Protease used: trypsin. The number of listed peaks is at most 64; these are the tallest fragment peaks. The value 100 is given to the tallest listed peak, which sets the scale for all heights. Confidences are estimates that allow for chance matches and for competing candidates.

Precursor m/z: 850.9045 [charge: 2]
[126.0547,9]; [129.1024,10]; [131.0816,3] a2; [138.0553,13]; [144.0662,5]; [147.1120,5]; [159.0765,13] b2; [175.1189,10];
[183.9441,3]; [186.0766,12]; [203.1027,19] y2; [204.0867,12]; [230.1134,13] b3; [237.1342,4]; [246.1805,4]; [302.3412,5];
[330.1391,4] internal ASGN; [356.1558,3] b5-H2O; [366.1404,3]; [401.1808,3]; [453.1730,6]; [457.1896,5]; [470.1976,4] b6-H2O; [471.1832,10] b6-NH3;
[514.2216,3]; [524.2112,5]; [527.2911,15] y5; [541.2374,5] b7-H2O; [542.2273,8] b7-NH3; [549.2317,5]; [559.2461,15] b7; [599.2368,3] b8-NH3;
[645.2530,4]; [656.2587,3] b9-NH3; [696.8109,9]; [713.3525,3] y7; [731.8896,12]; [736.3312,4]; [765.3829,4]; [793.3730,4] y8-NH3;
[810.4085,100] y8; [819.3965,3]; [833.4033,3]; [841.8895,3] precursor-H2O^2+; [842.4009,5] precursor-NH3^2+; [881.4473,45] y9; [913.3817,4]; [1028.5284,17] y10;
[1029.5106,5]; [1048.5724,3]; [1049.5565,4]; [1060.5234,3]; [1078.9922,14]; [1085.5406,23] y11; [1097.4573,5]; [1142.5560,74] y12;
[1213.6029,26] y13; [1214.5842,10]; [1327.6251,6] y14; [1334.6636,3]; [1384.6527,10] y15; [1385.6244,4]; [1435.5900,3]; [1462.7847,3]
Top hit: SAASGNAGGFAPADRPAPS
Confidence: 0.99
Mods: none; Formula: C71H109N23O26; Neutral mass: 1699.794 Da; Termini: one end was not made by the enzyme